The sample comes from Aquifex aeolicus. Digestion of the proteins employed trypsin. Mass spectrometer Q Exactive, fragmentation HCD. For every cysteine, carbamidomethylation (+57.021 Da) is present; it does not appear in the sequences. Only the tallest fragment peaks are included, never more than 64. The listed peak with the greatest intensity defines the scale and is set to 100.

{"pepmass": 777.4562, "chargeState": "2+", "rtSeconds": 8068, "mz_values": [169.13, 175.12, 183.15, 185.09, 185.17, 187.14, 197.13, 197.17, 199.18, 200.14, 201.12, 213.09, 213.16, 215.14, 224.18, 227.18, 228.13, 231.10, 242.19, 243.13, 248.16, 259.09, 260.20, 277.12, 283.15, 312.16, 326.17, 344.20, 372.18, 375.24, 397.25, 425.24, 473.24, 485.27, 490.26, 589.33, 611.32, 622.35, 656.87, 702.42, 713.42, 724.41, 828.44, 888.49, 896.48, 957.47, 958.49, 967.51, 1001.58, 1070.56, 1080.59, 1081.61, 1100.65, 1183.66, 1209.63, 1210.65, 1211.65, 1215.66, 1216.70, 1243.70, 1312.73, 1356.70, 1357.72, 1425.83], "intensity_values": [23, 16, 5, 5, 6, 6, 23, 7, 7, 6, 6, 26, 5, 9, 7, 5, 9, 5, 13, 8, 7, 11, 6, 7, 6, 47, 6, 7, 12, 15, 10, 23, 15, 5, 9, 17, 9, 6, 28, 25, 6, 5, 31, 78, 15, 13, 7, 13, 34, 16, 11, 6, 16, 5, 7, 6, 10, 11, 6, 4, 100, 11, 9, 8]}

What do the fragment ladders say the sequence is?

Precursor m/z 777.4562 at 2+ works out to 1552.898 Da neutral mass.

y series, reading in from the C-terminus, initial value water plus a proton (19.018):
y1 175.12: +156.10 = R
y3 375.24: +200.12 = a gap consistent with L/I + S, or T + V
y4 490.26: +115.02 = D
y5 589.33: +99.07 = V
y6 702.42: +113.09 = L/I
y7 888.49: +186.07 = W
y8 1001.58: +113.09 = L/I
y9 1100.65: +99.07 = V
y10 1215.66: +115.01 = D
y11 1312.73: +97.07 = P
y12 1425.83: +113.10 = L/I
The gap from the last y ion to the whole peptide (MH+) is 128.08, which corresponds to K

Partial sequence: KLPDVLWLVD[200.12 Da]R. L is written for L/I.

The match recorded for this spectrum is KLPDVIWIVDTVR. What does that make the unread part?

- TV: calculated 200.116, observed 200.12
The whole peptide comes to 1552.898 Da, against 1552.898 measured.

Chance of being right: 0.99
What each peak is: 175.12 (y1+), 185.09 (internal-PD-CO), 185.17 (internal-VI-CO), 201.12 (internal-TV), 213.09 (internal-PD), 213.16 (internal-VI), 224.18 (b2-H2O+), 242.19 (b2+), 312.16 (internal-PDV), 326.17 (internal-LPD), 375.24 (y3+), 425.24 (internal-LPDV), 473.24 (y4-NH3+), 490.26 (y4+), 589.33 (y5+), 611.32 (internal-PDVIW), 656.87 (y11++), 702.42 (y6+), 713.42 (y12++), 888.49 (y7+), 1001.58 (y8+), 1100.65 (y9+), 1215.66 (y10+), 1312.73 (y11+), 1425.83 (y12+)